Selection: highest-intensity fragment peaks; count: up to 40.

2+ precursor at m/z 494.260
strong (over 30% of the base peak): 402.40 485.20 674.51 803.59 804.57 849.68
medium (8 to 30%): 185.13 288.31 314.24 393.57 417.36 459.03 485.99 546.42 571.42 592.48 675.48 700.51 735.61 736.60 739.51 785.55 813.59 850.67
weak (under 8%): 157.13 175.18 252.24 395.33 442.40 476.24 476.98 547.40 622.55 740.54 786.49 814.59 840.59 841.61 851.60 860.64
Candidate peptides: {"ALEQEEIR": "near certain, 99%"}
Formula: C41H70N12O16
Theoretical neutral mass: 986.5033 Da
Order not fixed by the main ion series: none
Fragment matches: 175.18 [y(1)] | 288.31 [y(2)] | 417.36 [y(3)] | 546.42 [y(4)] | 674.51 [y(5)] | 803.59 [y(6)] | 402.40 [y(6)++] | 459.03 [y(7)++] | 185.13 [b(2)] | 314.24 [b(3)] | 442.40 [b(4)] | 571.42 [b(5)] | 700.51 [b(6)] | 813.59 [b(7)] | 393.57 [y(6)-H2O++] | 785.55 [y(6)-H2O or a(7)] | 485.20 [prec-H2O++] | 547.40 [y(4) 13C] | 675.48 [y(5) 13C] | 804.57 [y(6) 13C] | 814.59 [b(7) 13C]

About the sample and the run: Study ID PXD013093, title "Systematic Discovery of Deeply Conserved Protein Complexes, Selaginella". Sample species: Selaginella moellendorffii. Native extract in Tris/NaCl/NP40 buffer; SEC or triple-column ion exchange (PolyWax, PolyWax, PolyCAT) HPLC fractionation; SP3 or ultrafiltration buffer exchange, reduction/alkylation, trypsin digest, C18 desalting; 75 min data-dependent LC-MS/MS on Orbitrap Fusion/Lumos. Sample details: run type: fraction series; material: green tissue; extract: native protein extract, size exclusion chromatography; fraction: SEC fraction 26. Proteins were digested with trypsin. Note that the instrument was Orbitrap Fusion Lumos. The fragment scans are low resolution (about ±0.5 m/z).